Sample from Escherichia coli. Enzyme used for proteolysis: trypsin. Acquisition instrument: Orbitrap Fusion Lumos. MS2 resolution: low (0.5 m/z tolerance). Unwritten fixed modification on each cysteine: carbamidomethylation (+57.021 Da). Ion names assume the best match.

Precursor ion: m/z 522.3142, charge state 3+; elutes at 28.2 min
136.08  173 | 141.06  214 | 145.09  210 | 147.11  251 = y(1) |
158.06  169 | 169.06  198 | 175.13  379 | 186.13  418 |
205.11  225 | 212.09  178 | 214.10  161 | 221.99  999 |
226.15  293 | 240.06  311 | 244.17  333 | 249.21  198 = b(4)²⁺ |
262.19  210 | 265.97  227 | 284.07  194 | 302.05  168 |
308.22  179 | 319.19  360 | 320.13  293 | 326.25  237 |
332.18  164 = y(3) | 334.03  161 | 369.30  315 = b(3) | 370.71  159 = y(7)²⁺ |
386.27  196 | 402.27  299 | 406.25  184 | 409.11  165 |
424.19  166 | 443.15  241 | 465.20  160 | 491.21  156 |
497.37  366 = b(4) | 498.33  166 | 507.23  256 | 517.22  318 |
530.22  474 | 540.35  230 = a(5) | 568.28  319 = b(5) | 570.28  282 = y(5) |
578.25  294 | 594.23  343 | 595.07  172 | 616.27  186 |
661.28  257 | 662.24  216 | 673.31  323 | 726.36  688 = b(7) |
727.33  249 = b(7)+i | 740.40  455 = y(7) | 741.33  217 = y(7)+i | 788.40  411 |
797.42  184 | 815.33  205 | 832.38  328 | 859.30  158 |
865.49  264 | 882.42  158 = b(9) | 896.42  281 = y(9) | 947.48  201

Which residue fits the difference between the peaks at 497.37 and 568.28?
The gap comes to 70.91. The residue that fits is alanine (A), residue mass 71.04.

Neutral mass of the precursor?
(m/z − 1.00728) × 3 = 1563.921 Da.

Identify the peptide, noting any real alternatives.
RIVQATGVGLHTGKK (high, 99%)

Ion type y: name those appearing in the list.
y1, y3, y5, y7 and y9.

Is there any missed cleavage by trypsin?
Total missed: 2 (after R1 and K14).